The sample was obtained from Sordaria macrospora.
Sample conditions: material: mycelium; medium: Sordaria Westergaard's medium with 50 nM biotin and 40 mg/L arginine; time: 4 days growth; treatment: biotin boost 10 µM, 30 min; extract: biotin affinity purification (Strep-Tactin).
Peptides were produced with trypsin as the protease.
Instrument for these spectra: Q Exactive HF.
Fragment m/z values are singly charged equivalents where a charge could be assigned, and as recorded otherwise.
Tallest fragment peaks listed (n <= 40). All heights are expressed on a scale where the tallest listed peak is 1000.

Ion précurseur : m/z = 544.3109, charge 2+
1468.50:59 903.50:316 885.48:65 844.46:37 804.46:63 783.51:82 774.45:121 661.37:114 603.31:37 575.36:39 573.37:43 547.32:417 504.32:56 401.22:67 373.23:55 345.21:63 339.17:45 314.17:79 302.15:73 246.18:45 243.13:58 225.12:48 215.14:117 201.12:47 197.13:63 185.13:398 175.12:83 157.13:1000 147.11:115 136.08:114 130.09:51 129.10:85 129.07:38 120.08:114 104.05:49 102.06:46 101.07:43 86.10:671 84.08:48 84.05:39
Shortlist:
1. AIELNPGFVK - high, 99%
Modified residues: none
Precursor mass error: -0.1 ppm
Explained intensity: 80%
Backbone bonds with an ion: 6 of 9
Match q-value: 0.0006
Species: Sordaria macrospora
Stretches of unproven order: A1-I2, P6-F8
Peaks accounted for:
- imm. E-H2O, 84.05
- imm. K-NH3, 84.08
- imm. L/I, 86.10
- imm. E, 102.06
- imm. F, 120.08
- y1-H2O, 129.10
- y1-NH3, 130.09
- y1, 147.11
- a2, 157.13
- b2, 185.13
- internal-IE-CO, 215.14
- internal-IE-H2O, 225.12
- internal-IE, 243.13
- y2, 246.18
- internal-PGF, 302.15
- b3, 314.17
- internal-PGFV, 401.22
- y5, 547.32
- y6, 661.37
- y7, 774.45
- y8-H2O, 885.48
- y8, 903.50